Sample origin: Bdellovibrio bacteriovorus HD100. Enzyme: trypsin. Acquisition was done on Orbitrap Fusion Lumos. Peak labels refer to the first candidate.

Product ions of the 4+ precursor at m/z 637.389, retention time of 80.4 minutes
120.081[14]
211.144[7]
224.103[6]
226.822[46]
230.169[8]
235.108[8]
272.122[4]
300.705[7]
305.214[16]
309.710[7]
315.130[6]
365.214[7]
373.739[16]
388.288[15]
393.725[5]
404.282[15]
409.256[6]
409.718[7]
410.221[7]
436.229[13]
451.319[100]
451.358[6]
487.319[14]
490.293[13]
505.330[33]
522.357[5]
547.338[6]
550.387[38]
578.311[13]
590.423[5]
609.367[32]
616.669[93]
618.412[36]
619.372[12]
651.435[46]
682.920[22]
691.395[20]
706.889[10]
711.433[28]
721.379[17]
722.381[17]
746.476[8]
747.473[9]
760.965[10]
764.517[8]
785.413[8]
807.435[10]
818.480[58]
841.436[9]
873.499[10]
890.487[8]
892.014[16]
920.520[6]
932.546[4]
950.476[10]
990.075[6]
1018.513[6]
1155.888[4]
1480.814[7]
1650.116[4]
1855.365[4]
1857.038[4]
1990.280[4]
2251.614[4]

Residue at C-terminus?
Lysine, K.

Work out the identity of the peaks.
y1 +K(+304.21) 451.319 | y2 +V 550.387 | y3 +T 651.435 | y4 +L 764.517 | b1 +(+304.21)-V 404.282 | b2 +T 505.330 | b3 +I 618.412 | b4 +Q 746.476 | b7^2 +ADK(+304.21) 682.920 | b8^2 +G 711.433 | b9^2 +V 760.965 | b10^2 +D 818.480 | b11^2 +F 892.014 | b2-H2O 487.319 | b13-H2O^2 990.075 | a3 590.423 | internal GVD 272.122 | internal QAD 315.130 | internal ADK(+304.21) 619.372 | immonium F 120.081 | whole tag 305.214

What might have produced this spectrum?
(+304.21)-VTIQADK(+304.21)GVDFLTVK(+304.21), probability 99%

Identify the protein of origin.
Adventurous gliding motility protein S (aglS, Q6MPL2), residues 154 to 168.